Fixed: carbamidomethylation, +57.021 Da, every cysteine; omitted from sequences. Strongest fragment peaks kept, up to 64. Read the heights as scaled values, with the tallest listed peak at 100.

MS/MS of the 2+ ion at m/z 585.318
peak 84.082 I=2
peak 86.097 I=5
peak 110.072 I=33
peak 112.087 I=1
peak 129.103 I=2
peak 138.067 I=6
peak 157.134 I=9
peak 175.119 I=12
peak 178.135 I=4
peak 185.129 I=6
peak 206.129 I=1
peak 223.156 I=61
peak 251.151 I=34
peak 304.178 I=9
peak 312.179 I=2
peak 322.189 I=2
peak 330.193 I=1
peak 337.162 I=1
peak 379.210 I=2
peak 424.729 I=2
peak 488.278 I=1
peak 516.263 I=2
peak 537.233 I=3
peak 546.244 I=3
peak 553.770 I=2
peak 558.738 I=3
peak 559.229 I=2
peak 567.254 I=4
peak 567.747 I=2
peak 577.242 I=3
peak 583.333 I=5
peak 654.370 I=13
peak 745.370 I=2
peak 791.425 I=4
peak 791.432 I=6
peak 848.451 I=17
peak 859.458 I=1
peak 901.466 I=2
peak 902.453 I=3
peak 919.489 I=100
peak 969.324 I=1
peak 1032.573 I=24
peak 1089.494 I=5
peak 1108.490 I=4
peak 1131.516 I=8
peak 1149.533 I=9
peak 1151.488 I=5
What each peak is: 919.489: y9; 223.156: a2; 251.151: b2; 110.072: immonium H; 1032.573: y10; 848.451: y8; 654.370: y6; 175.119: y1; 304.178: b3-H2O; 157.134: int(IA-CO); 185.129: int(IA); 86.097: immonium L/I; 583.333: y5; 791.425: y7; 322.189: b3; 424.729: y8^2; 379.210: b4; 745.370: b8; 312.179: y2; 337.162: int(AGHA); 112.087: immonium R-NH3
Best hit: HIAGHAASLHR 0.99
Backbone bonds with an ion: 9 of 10 | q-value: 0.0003 | From protein: Propionate kinase (tdcD, A0AB37VEV4) | Measured neutral mass: 1168.621 Da

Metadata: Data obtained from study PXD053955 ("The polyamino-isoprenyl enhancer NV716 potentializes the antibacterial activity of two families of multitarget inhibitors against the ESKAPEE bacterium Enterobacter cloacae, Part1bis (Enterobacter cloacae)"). In terms of species, the sample is from Enterobacter cloacae. The proteins underwent trypsin digestion. The mass spectrometer used for acquisition was Q Exactive Plus. Fragment peaks have been charge-reduced to 1+ wherever their charge could be determined.